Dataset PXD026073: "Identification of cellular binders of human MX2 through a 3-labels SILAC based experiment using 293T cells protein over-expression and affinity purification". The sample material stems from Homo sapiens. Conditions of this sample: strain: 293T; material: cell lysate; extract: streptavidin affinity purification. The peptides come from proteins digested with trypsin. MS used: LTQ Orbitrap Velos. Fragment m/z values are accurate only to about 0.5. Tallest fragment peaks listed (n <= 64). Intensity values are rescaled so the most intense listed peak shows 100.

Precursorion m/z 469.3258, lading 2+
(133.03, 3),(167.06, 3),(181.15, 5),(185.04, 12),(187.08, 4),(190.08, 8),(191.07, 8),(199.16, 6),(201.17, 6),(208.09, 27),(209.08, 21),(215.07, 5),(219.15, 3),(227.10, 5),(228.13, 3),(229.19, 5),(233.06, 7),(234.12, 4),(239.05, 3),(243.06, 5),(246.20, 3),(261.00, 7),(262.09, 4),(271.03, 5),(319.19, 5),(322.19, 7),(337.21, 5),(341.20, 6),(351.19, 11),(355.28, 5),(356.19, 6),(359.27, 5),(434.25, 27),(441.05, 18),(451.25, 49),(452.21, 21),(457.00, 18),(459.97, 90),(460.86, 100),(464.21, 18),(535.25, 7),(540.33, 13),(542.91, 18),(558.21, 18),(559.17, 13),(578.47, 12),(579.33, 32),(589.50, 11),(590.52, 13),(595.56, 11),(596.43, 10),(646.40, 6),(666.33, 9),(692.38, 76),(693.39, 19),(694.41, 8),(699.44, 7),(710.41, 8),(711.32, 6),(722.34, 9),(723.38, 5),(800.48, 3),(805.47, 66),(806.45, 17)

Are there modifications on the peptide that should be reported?
Yes. To be listed: a SILAC label on K1 and a heavy SILAC label on R8.

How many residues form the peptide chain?
Residues: 8.

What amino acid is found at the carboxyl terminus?
Arginine, i.e. R.

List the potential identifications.
K(+4.03)LLDIVAR(+6.02)
How sure: firm

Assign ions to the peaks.
181.15 = y(1), 229.19 = b(2)-NH3, 246.20 = b(2), 341.20 = b(3)-H2O, 351.19 = y(3), 359.27 = b(3), 459.97 = prec-H2O 2+, 464.21 = y(4), 579.33 = y(5), 692.38 = y(6), 693.39 = y(6) isotope, 805.47 = y(7), 806.45 = y(7) isotope

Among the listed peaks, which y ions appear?
y1, y3, y4, y5, y6 and y7.

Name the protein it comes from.
Heat shock protein 75 kDa, mitochondrial (TRAP1, Q12931), residues 96 to 103.